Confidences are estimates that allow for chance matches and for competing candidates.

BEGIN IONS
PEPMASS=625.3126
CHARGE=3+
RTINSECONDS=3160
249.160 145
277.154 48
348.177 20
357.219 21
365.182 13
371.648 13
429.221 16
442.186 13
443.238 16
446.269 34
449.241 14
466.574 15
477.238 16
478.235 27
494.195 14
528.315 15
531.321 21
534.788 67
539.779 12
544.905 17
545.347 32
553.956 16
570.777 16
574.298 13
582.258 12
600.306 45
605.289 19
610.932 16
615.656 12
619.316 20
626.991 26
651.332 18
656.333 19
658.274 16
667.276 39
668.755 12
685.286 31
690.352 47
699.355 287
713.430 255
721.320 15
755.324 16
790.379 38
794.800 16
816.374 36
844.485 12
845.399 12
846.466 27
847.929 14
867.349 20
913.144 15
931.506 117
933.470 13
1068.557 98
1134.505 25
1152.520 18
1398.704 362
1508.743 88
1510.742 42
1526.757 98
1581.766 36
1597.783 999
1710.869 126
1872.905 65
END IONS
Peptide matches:
#1 YIAEPTMHSMPAVALSR	99%
Chemical formula: C82H132N22O24S2
Calculated mass: 1872.9226 Da
Mass error: -3.5 ppm
Bonds covered: 12 of 16
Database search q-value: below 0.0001
Residues the ladder does not order: P11-A12, A14-R17
Ion assignments: 249.160 a2, 277.154 b2, 357.219 y7(2+), 446.269 y4, 449.241 a4, 477.238 b4, 528.315 y5-NH3, 534.788 y10(2+), 545.347 y5, 574.298 b5, 600.306 y11(2+), 619.316 prec-H2O(3+), 690.352 y13-H2O(2+), 699.355 y13(2+), 713.430 y7, 790.379 y15-H2O(2+), 844.485 y8, 931.506 y9, 1068.557 y10, 1508.743 y14-H2O, 1526.757 y14, 1597.783 y15, 1710.869 y16

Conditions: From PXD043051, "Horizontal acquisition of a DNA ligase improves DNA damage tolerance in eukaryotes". In terms of species, the sample is from Adineta vaga. Recorded for this sample: material: whole animal soluble protein extract. Proteins were proteolysed with trypsin. Source instrument: timsTOF Pro.